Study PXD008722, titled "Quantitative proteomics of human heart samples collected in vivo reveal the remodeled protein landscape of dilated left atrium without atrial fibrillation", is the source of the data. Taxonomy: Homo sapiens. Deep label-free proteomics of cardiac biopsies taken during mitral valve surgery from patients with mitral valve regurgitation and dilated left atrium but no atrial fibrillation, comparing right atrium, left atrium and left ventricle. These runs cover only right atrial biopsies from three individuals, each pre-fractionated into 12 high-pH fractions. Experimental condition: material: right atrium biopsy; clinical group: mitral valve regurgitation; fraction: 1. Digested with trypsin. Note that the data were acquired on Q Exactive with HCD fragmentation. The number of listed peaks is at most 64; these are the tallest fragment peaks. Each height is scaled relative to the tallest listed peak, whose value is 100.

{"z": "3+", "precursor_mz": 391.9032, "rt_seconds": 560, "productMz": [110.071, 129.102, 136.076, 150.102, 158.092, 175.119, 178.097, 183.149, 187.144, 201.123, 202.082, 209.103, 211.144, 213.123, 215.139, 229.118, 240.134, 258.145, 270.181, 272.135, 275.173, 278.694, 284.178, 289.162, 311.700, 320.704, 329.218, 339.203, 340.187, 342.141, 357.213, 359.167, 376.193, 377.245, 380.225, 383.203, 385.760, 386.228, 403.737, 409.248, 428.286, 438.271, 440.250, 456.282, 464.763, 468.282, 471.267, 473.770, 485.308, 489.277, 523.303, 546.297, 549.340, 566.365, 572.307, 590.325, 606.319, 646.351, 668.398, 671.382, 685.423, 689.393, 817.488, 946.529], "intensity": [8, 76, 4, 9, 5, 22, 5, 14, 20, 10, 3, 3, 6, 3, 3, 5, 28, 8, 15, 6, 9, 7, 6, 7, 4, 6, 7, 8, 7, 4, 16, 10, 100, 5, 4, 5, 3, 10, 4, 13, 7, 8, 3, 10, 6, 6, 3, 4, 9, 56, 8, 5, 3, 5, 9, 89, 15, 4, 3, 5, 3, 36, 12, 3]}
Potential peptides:
1. KVEKVTISNR, very strong, 99%
Modified residues: none; Elemental formula: C50H92N16O16; Theoretical neutral mass: 1172.6877 Da; Precursor error: +0.0 ppm; Bonds covered: 9 of 9; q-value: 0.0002; Precursor neutral mass: 1172.688 Da; Stretches of unproven order: none
Ions assigned: 175.12 = y1, 289.16 = y2, 376.19 = y3, 489.28 = y4, 590.33 = y5, 689.39 = y6, 817.49 = y7, 409.25 = y7++, 946.53 = y8, 473.77 = y8++, 523.30 = y9++, 357.21 = b3, 485.31 = b4, 685.42 = b6, 158.09 = y1-NH3, 272.14 = y2-NH3, 359.17 = y3-NH3, 471.27 = y4-H2O, 671.38 = y6-H2O, 464.76 = y8-H2O++, 211.14 = b2-NH3, 339.20 = b3-H2O, 340.19 = b3-NH3, 468.28 = b4-NH3, 566.37 = b5-H2O, 284.18 = b5-NH3++, 668.40 = b6-NH3, 329.22 = a3, 386.23 = precursor-NH3+++, 187.14 = int TI-CO, 201.12 = int VT, 202.08 = int SN, 215.14 = int TI, 229.12 = int VE, 240.13 = int EK-H2O, 258.15 = int EK, 456.28 = int VEKV